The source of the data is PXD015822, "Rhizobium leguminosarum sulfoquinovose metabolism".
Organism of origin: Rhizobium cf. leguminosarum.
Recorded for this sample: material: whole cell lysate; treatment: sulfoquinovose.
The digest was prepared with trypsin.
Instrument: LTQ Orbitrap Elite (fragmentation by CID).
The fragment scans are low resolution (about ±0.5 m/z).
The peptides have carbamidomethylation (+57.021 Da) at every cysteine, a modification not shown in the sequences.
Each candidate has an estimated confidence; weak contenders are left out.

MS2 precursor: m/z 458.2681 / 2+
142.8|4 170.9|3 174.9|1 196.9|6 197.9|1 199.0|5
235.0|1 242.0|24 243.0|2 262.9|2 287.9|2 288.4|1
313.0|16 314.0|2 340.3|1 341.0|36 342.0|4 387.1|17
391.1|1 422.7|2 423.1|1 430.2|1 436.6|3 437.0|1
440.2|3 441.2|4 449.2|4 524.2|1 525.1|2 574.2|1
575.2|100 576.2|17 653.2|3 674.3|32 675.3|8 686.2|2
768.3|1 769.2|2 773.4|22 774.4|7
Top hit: AAVVPSPFK, 99%
Formula: C44H70N10O11 | Calculated monoisotopic mass: 914.5226 Da | Precursor error: -1.0 ppm | Matched intensity: 83% | Cleavages seen: 4 of 8 | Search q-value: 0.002 | Residues the ladder does not order: P5-K9
Peak identities: 142.8 [b2], 242.0 [b3], 313.0 [a4], 341.0 [b4], 387.1 [y7 2+], 422.7 [y8 2+], 449.2 [prec-H2O 2+], 575.2 [y5], 576.2 [y5 iso1], 674.3 [y6], 675.3 [y6 iso1], 773.4 [y7], 774.4 [y7 iso1]